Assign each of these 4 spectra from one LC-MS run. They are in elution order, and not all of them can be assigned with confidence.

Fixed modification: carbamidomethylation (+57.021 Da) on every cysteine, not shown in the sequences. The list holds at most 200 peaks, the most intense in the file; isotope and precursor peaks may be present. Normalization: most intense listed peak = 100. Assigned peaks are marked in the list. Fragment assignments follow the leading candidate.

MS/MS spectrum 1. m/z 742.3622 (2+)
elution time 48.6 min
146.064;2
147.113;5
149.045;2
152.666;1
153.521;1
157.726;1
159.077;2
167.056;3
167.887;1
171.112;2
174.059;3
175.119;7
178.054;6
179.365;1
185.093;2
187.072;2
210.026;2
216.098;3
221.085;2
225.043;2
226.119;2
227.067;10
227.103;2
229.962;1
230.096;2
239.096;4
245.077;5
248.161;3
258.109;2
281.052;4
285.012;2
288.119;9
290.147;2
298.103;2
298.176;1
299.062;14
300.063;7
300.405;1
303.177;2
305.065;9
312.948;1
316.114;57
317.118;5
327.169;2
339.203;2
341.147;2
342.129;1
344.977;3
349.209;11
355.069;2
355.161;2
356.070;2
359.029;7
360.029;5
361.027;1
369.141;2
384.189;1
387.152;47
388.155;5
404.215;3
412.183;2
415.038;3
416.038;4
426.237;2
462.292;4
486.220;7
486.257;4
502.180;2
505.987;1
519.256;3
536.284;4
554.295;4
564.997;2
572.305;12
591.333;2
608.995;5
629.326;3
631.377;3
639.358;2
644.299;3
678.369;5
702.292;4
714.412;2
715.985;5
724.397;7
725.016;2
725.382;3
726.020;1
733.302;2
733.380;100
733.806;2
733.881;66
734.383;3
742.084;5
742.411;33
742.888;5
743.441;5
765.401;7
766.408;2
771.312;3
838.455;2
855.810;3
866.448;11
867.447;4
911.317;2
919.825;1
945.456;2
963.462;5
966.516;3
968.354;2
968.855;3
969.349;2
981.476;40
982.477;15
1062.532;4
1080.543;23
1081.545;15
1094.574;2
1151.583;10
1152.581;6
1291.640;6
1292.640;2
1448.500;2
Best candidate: unassigned

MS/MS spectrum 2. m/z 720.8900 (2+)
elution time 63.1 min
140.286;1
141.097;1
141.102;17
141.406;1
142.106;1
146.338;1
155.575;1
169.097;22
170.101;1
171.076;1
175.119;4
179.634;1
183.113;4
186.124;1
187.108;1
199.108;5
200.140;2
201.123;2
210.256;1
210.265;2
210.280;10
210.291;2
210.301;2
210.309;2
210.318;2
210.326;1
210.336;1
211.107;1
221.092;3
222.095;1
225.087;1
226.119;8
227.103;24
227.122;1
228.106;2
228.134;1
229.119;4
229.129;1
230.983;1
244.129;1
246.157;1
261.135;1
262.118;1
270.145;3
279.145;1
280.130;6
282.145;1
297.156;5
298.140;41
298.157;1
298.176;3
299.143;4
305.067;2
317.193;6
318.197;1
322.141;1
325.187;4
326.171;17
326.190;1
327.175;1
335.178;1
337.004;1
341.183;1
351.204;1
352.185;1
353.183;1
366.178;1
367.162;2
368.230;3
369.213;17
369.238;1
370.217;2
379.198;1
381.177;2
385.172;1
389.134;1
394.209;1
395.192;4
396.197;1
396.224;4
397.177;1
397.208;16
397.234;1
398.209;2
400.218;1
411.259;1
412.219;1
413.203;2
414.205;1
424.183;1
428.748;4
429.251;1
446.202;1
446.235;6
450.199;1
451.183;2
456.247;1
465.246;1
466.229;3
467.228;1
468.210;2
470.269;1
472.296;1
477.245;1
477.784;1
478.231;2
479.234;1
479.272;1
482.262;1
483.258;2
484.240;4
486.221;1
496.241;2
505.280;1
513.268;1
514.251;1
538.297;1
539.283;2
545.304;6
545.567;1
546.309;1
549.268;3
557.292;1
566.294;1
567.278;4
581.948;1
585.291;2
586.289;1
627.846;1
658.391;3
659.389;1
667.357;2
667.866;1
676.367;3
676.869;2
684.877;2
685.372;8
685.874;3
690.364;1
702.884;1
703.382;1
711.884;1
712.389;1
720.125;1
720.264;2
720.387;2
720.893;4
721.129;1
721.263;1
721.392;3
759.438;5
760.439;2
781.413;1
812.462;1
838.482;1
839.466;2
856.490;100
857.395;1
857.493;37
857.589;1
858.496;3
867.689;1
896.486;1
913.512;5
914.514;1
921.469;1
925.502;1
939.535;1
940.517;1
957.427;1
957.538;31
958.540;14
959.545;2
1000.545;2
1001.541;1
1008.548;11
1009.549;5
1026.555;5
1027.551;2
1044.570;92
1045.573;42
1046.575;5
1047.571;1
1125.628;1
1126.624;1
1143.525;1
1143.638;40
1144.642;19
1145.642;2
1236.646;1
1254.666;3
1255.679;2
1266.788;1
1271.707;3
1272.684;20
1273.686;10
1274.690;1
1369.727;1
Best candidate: unidentified

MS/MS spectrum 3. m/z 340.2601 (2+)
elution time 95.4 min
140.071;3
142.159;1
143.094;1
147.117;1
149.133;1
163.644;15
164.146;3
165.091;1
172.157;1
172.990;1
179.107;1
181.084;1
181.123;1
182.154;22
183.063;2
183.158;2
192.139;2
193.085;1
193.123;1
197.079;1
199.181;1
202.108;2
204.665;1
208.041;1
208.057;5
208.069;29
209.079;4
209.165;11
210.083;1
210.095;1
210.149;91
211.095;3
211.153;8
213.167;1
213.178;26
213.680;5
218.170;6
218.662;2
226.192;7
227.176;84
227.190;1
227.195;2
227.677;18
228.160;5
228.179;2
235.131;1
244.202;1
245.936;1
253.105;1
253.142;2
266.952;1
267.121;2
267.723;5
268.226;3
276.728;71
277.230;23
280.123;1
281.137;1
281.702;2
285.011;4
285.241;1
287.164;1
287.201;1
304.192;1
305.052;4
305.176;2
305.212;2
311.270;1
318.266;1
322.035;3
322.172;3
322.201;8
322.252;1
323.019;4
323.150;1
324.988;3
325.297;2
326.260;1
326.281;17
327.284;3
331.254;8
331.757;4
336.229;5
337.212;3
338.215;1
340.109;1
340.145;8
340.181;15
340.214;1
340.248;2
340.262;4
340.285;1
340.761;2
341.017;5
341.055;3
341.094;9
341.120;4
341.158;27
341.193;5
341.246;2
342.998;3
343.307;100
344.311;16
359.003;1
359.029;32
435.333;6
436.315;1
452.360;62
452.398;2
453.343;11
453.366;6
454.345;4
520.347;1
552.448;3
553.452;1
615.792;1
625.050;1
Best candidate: unknown

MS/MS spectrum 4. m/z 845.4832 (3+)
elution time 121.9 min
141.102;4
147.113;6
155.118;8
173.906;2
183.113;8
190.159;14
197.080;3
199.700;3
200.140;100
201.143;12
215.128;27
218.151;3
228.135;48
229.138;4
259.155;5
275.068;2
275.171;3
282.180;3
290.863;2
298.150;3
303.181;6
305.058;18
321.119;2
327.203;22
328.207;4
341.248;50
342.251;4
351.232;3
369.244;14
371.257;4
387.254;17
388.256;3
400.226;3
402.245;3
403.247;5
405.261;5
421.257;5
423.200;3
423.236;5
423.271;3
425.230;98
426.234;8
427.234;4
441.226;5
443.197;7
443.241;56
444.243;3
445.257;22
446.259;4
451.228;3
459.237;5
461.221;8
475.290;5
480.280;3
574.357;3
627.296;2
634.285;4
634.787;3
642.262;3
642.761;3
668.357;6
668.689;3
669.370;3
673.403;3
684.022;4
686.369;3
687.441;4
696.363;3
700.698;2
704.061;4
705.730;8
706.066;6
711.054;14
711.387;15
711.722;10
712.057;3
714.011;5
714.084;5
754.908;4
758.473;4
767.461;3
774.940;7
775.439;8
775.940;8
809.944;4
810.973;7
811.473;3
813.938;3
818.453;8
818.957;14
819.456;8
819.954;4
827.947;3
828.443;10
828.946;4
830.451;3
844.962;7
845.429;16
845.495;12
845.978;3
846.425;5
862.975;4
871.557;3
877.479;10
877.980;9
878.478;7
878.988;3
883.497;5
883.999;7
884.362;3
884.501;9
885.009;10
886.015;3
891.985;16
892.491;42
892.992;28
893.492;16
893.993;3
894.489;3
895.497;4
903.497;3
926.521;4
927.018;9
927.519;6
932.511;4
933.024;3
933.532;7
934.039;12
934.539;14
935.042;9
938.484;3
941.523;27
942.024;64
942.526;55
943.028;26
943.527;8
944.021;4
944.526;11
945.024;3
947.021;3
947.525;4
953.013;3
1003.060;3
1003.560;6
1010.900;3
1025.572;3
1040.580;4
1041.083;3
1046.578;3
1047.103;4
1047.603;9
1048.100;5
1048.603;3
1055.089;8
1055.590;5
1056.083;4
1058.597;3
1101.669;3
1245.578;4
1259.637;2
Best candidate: no confident match

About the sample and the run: Species: Mus musculus. 5 µL CSF digested with LysC/trypsin in ammonium bicarbonate with deoxycholate, reduced and alkylated, STAGE-tip C18 desalting; EASY-nLC 1000, 120 min gradient, Q Exactive HF, DDA and DIA; label-free quantification. Recorded for this sample: material: cerebrospinal fluid. Enzymatic digestion was performed using trypsin. These are HCD spectra acquired on Q Exactive HF.